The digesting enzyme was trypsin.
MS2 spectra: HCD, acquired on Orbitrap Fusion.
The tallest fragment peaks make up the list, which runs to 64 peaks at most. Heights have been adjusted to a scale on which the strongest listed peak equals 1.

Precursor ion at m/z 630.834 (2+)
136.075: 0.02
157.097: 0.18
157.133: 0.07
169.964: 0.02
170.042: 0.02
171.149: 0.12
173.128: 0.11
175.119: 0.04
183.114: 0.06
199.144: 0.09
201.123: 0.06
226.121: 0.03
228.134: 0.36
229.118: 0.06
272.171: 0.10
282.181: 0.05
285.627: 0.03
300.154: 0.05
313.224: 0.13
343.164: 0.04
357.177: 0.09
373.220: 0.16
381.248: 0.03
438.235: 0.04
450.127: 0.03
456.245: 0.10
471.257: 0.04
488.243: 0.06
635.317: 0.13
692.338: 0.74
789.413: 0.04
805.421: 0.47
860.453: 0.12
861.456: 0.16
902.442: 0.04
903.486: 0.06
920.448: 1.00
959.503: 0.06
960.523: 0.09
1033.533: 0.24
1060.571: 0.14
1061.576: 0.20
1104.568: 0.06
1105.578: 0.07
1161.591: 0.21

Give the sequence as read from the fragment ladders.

Precursor m/z 630.834 at 2+ works out to 1259.653 Da neutral mass.

y series, C-terminal residue first, counted from water plus a proton (19.018):
y1 175.119: +156.101 = R
y2 272.171: +97.052 = P
y3 373.220: +101.049 = T
y4 488.243: +115.023 = D
y5 635.317: +147.074 = F
y6 692.338: +57.021 = G
y7 805.421: +113.083 = L/I
y8 920.448: +115.027 = D
y9 1033.533: +113.085 = L/I
y10 1104.568: +71.035 = A
y11 1161.591: +57.023 = G
Taking the last y ion from MH+ leaves 99.07 = V

The b series is read from the N-terminus and starts from a proton (1.007):
b 157.097: +156.090 = a mass that would fit R, or G + V
b 228.134: +71.037 = A
b 456.245: +228.111 = a mass that would fit D + L/I, or E + V, or M + P

The match is the peptide VGAIDLGFDTPR. Its calculated mass is 1259.651 Da. The mass differences alone cannot distinguish L from I.

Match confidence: very high, 99%
Fragment assignments: 157.097 is b2, 175.119 is y1, 201.123 is ID-28 internal, 228.134 is b3, 229.118 is ID internal, 272.171 is y2, 300.154 is AID internal, 357.177 is GAID internal, 373.220 is y3, 438.235 is b5-18, 456.245 is b5, 488.243 is y4, 635.317 is y5, 692.338 is y6, 805.421 is y7, 902.442 is y8-18, 920.448 is y8, 1033.533 is y9, 1104.568 is y10, 1105.578 is y10 M+1, 1161.591 is y11